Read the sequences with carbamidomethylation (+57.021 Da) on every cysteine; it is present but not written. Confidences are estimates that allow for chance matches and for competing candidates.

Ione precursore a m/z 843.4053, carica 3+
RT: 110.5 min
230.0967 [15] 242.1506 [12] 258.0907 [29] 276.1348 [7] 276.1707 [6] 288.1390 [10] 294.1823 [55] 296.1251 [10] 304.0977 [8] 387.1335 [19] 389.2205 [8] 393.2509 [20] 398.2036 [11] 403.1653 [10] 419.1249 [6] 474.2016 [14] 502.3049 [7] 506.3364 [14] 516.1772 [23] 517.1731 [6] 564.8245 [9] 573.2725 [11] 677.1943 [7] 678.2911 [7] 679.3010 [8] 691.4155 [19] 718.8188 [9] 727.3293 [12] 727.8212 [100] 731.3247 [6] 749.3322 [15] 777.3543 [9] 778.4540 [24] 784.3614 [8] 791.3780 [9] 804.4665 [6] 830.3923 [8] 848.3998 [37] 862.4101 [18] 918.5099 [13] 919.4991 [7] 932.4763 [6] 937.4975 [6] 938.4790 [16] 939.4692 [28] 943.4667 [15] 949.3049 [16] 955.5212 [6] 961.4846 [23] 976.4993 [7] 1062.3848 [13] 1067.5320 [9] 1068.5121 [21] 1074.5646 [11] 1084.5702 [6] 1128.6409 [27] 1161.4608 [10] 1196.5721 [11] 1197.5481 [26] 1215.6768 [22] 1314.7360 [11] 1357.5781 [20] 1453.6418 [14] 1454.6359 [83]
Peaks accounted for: 294.1823 (y2+); 393.2509 (y3+); 506.3364 (y4+); 939.4692 (y8+); 1068.5121 (y9+); 1197.5481 (y10+); 1357.5781 (y11+); 679.3010 (y11++); 1454.6359 (y12+); 727.8212 (y12++); 784.3614 (y13++); 474.2016 (b5+); 573.2725 (b6+); 777.3543 (b8+); 848.3998 (b9+); 961.4846 (b10+); 1074.5646 (b11+); 276.1707 (y2-H2O+); 718.8188 (y12-H2O++); 830.3923 (b9-H2O+); 943.4667 (b10-H2O+); 230.0967 (int(PC-CO)); 242.1506 (int(GAL)); 258.0907 (int(PC)); 276.1348 (int(FGA)); 288.1390 (int(GMV)); 304.0977 (int(DGM)); 387.1335 (int(PCE)); 389.2205 (int(FGAL)); 403.1653 (int(DGMV)); 419.1249 (int(CEE)); 516.1772 (int(PCEE))
Leading candidate: VADGMVFGALLPCEECSGQ[+0.9840]LVFK
Reliability: 90%
Alternative assignments: VADGMVFGALLPCEECSGQLVFK via the M+1 peak, 5%
A deamidated peptide is hard to tell from a heavier isotope of the unmodified one.
Mods: deamidation on Q19
Mass error: +5.7 ppm
Intensity explained: 65%
Species: Homo sapiens
Observed mass: 2527.194 Da

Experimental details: Taxon: Homo sapiens. Sample conditions: treatment: SP1 motif DNA; method: label-free; reduction/alkylation: DTT and iodoacetamide. Digestion protease: trypsin. MS/MS fragmentation: HCD.